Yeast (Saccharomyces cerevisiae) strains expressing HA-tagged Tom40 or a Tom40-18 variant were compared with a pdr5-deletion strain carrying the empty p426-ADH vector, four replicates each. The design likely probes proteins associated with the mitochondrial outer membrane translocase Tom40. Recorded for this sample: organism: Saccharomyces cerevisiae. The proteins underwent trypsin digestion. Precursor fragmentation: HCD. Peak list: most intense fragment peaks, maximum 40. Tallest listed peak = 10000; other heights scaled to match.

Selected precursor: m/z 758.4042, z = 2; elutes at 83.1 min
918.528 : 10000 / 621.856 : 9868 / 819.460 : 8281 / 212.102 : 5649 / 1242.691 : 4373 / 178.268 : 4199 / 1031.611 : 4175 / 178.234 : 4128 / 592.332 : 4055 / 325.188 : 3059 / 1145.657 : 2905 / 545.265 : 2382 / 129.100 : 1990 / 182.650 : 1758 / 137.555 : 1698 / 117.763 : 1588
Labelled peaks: 592.332 is y6; 819.460 is y8; 918.528 is y9; 1031.611 is y10; 1145.657 is y11; 621.856 is y12^2; 212.102 is int PN; 325.188 is int PNL
Possible sequences:
* SADPNLVNLSASSLK	90%
Mods: none
Formula: C64H110N18O24
Precursor mass error: -0.1 ppm
Cleavages seen: 6 of 14
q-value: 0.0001
Observed mass: 1514.794 Da